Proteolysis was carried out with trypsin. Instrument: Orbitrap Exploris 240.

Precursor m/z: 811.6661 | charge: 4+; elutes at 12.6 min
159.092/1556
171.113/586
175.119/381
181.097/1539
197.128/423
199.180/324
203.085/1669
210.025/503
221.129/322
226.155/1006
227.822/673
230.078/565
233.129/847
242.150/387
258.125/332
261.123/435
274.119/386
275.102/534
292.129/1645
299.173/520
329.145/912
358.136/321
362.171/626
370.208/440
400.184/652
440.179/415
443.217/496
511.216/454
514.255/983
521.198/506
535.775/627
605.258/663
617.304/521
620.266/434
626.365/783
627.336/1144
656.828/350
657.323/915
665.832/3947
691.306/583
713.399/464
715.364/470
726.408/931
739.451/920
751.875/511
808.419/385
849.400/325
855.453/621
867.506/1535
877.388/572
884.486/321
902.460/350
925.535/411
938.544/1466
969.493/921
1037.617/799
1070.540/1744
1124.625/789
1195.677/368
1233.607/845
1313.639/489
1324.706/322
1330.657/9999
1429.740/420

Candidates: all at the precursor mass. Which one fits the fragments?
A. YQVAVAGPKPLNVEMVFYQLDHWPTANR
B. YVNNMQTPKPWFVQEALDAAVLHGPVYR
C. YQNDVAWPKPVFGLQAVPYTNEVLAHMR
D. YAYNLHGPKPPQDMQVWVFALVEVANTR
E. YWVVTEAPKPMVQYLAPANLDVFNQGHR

YQNDVAWPKPVFGLQAVPYTNEVLAHMR, labeled C. Matched ions (b and y): 3 for A, 2 for B, 22 for C, 1 for D and 2 for E.

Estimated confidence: 0.99
Ions assigned:
* 175.12 = y1
* 443.22 = y3
* 514.26 = y4
* 627.34 = y5
* 726.41 = y6
* 855.45 = y7
* 969.49 = y8
* 1070.54 = y9
* 535.78 = y9²⁺
* 1233.61 = y10
* 617.30 = y10²⁺
* 1330.66 = y11
* 665.83 = y11²⁺
* 1429.74 = y12
* 715.36 = y12²⁺
* 292.13 = b2
* 521.20 = b4
* 620.27 = b5
* 691.31 = b6
* 877.39 = b7
* 751.88 = b13²⁺
* 808.42 = b14²⁺
* 1313.64 = y11-NH3
* 656.83 = y11-H2O²⁺
* 657.32 = y11-NH3²⁺
* 274.12 = b2-H2O
* 275.10 = b2-NH3
* 171.11 = int VA
* 197.13 = int PV
* 226.16 = int PK
* 230.08 = int ND
* 233.13 = int PY-CO
* 242.15 = int LQ
* 258.13 = int AW
* 261.12 = int PY
* 299.17 = int GLQ
* 329.15 = int NDV
* 358.14 = int QND
* 362.17 = int PYT
* 370.21 = int GLQA
* 400.18 = int NDVA
* 605.26 = int PYTNE
* 626.37 = int PKPVFG
* 159.09 = imm(W)